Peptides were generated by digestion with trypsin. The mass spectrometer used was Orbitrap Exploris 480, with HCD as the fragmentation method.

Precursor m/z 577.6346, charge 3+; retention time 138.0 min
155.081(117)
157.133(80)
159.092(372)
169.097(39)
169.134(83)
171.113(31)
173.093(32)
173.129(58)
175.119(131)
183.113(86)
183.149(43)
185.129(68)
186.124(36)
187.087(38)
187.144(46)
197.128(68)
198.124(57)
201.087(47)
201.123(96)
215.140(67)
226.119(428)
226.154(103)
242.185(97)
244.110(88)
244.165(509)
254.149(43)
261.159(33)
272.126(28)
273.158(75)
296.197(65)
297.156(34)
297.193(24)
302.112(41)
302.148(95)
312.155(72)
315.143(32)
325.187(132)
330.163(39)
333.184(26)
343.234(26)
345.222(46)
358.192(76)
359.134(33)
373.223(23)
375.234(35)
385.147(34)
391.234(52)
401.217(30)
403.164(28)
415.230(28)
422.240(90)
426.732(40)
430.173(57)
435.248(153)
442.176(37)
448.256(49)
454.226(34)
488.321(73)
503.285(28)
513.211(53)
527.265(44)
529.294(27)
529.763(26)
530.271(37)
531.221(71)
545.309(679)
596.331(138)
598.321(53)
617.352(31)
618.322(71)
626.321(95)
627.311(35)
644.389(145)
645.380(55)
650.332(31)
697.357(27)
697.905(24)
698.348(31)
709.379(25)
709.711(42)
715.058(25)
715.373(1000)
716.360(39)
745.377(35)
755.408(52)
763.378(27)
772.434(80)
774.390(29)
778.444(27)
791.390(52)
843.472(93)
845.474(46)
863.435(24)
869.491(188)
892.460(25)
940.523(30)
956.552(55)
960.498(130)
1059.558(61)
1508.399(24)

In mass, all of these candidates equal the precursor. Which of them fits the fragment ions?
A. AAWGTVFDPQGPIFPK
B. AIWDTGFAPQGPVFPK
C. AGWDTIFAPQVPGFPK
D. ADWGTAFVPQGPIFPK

C, namely AGWDTIFAPQVPGFPK. Match counts for b and y ions: 2 for A, 8 for B, 12 for C and 4 for D.

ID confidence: 99%
Ion assignments:
545.309	y5
244.165	y2
159.092	Imm-W
869.491	y8
435.248	y8++
325.187	int(PQV)
226.154	y2-H2O
302.148	int(PGF)
422.240	int(PQVP)
772.434	y7
273.158	y5++
312.155	int(DTI-H2O)
531.221	b5
430.173	b4
513.211	b5-H2O
391.234	y3
755.408	y7-NH3
448.256	y4
254.149	int(VPG)
426.732	y8-NH3++
330.163	int(DTI)
297.156	int(APQ)
359.134	int(GWD)
315.143	b3
940.523	y9
401.217	int(VPGF)
403.164	int(WDT)
373.223	y3-H2O